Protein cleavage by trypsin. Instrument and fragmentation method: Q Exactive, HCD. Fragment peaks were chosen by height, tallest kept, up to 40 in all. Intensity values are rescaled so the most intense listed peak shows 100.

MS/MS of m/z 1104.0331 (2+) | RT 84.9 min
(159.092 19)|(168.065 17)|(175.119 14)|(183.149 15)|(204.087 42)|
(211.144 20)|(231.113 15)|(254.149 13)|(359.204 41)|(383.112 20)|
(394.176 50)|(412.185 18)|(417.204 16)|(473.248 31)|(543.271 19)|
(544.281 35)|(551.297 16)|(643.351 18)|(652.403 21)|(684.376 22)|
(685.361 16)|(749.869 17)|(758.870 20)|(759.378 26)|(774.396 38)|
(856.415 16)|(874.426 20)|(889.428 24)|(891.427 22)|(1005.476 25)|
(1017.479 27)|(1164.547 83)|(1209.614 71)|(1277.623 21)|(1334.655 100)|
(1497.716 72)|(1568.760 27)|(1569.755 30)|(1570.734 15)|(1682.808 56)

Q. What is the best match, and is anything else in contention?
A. FTYINAYGIFQDMVANPSR
Conf.: secure
Could also be: nothing close

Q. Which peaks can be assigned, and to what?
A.
175.119	y1
231.113	b2-18
359.204	y3
394.176	b3-18
412.185	b3
473.248	y4
544.281	y5
643.351	y6
774.396	y7
889.428	y8
1017.479	y9
1164.547	y10
1277.623	y11
1334.655	y12
1497.716	y13
1568.760	y14
1569.755	y14 M+1
1682.808	y15

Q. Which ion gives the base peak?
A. At m/z 1334.655 the ion is y12, which denotes the last 12 residues (GIFQDMVANPSR), charge 1+.

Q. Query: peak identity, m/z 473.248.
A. The identity of the m/z 473.248 peak is y4: the last 4 residues (NPSR), charge 1+.

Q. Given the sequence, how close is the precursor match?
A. The calculated m/z equals 1104.0331; accordingly, the error equals 0.0 ppm.